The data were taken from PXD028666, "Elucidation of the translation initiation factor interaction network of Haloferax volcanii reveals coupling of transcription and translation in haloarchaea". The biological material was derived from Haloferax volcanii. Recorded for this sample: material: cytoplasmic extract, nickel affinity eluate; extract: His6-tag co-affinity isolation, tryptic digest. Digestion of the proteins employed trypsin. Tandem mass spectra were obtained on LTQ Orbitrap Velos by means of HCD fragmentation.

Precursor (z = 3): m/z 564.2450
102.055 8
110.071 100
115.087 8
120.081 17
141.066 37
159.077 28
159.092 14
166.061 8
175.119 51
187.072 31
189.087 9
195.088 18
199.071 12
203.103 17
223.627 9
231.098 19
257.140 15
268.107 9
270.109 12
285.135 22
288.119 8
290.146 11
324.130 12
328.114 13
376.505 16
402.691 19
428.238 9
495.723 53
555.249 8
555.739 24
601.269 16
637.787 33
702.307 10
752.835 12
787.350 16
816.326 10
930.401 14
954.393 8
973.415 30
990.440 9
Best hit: ADTEFHGEWGDRDR
Certainty: 99%
Next best: -
Modifications: none | Calculated monoisotopic mass: 1689.7132 Da | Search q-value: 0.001
Ion assignments:
m/z 102.055: immonium E
m/z 110.071: immonium H
m/z 120.081: immonium F
m/z 159.077: a2
m/z 159.092: immonium W
m/z 175.119: y1
m/z 187.072: b2
m/z 195.088: internal-HG
m/z 203.103: internal-TE-CO
m/z 223.627: y3^2
m/z 231.098: internal-TE
m/z 257.140: internal-FH-CO
m/z 270.109: b3-H2O
m/z 285.135: internal-FH
m/z 288.119: b3
m/z 290.146: y2
m/z 324.130: internal-HGE
m/z 402.691: y6^2
m/z 428.238: y3-H2O
m/z 495.723: y8^2
m/z 555.249: y9-H2O^2
m/z 555.739: y9-NH3^2
m/z 601.269: y5-NH3
m/z 637.787: y10^2
m/z 702.307: y11^2
m/z 752.835: y12^2
m/z 787.350: y6-NH3
m/z 973.415: y8-NH3
m/z 990.440: y8